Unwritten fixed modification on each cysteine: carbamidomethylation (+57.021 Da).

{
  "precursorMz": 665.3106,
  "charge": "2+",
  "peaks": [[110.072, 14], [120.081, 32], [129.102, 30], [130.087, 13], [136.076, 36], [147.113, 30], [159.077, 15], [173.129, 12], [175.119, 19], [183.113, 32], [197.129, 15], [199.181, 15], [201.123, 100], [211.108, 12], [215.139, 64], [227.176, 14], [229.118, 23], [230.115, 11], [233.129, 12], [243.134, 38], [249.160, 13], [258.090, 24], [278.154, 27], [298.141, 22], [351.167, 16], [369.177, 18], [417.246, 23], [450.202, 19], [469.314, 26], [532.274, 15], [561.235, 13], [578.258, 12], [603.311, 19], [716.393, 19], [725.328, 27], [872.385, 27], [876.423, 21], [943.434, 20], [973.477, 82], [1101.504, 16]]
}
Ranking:
1) EVSAAFFQGDMK (near certain, 99%)
Mods: none
Chemical formula: C59H88N14O19S
Calculated mass: 1328.6071 Da
Mass error: -0.3 ppm
Matched intensity: 44%
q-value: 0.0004
Neutral mass: 1328.607 Da
Order taken from the database: E1-V2, S3-A4, A5-F6, G9-D10
Annotation: immonium F at 120.081 | y1-H2O at 129.102 | y1-NH3 at 130.087 | y1 at 147.113 | internal-SA at 159.077 | a2 at 201.123 | b2-H2O at 211.108 | b2 at 229.118 | internal-SAA at 230.115 | y2 at 278.154 | b3-H2O at 298.141 | b4-H2O at 369.177 | y4 at 450.202 | y5-NH3 at 561.235 | y5 at 578.258 | y6 at 725.328 | y8 at 943.434 | y10 at 1101.504

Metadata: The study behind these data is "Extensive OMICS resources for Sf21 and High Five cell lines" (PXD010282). Species in the dataset: Spodoptera frugiperda and Trichoplusia ni. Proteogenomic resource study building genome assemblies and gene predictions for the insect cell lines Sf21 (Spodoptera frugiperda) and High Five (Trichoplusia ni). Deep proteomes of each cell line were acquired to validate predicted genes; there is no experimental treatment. Recorded for this sample: strain: Sf21; material: cells; extract: tryptic peptides, high pH reversed-phase prefractionated; method: MaxQuant Andromeda peak list, HCD FTMS. Proteins were digested with trypsin. Processing: isotope clusters collapsed and converted to charge 1; other peaks left as measured.